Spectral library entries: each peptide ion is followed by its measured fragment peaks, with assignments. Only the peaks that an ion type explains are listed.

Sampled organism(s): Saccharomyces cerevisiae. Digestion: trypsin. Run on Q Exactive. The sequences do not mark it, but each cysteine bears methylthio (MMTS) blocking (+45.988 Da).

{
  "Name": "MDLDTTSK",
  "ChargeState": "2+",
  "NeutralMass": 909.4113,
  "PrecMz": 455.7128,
  "mass": [74.061,84.081,86.097,104.053,129.102,130.086,147.113,219.080,234.144,247.074,436.241,551.266,664.348,779.382],
  "rel": [7,100,79,39,91,34,54,9,8,12,10,10,21,17],
  "ann": ["imm T","imm K-NH3","imm L/I","imm M","y1-H2O","y1-NH3","y1","a2","y2","b2","y4","y5","y6","y7"]
}
Reliability: 0.99

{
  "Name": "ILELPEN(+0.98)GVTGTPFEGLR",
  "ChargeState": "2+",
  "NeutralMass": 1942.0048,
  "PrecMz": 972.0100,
  "mass": [175.119,199.107,199.180,215.138,227.102,227.174,243.132,342.127,345.223,356.216,441.304,469.300,498.219,718.390,737.860,738.362,794.402,876.455,977.499,1076.581,1133.591,1248.620,1377.666,1378.666,1456.707,1474.709,1716.822],
  "rel": [4,10,43,10,14,73,15,5,12,83,4,9,10,22,21,22,3,14,28,7,48,51,10,10,4,100,5],
  "ann": ["y1","int. TP","a2","int. LE-CO","int. PE","b2","int. LE","int. PEN(+0.98)","y3","b3","a4","b4","int. PEN(+0.98)GV","y6","y14++","y14++ isotope","y15++","y8","y9","y10","y11","y12","y13","y13 isotope","y14-H2O","y14","y16"]
}
Reliability: 0.99

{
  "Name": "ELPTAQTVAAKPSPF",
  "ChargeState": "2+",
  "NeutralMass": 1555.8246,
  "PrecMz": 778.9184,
  "mass": [120.080,171.112,181.096,199.107,200.139,215.138,252.133,263.138,270.145,423.226,447.222,499.251,575.317,598.318,646.354,648.845,657.851,717.390,723.369,816.465,917.502,1028.539,1045.560,1217.646],
  "rel": [14,18,16,19,14,44,32,100,14,11,54,12,40,13,19,12,30,84,14,48,44,14,12,14],
  "ann": ["imm F","int. VA","int. PT-H2O","int. PT","int. AK","a2","int. PTA-H2O","y2","int. PTA","b4-H2O","y4","int. PTAQT","y5","int. PTAQTV","y6","y13-H2O++","y13++","y7","b7-H2O","y8","y9","y10-NH3","y10","y12"]
}
Reliability: 0.99

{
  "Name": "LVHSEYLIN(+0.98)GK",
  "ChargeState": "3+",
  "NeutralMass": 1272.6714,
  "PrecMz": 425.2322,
  "mass": [102.055,110.071,129.102,130.086,136.076,147.112,186.123,204.134,225.098,237.134,301.149,319.161,350.217,414.234,432.245,548.283,566.294,701.359,729.348,842.431],
  "rel": [18,40,85,32,74,56,7,77,12,11,16,100,21,13,62,19,35,15,46,7],
  "ann": ["imm E","imm H","y1-H2O","y1-NH3","imm Y","y1","y2-H2O","y2","int. HS","int. VH","y3-H2O","y3","b3","y4-H2O","y4","b5-H2O","b5","a6","b6","b7"]
}
Reliability: 0.99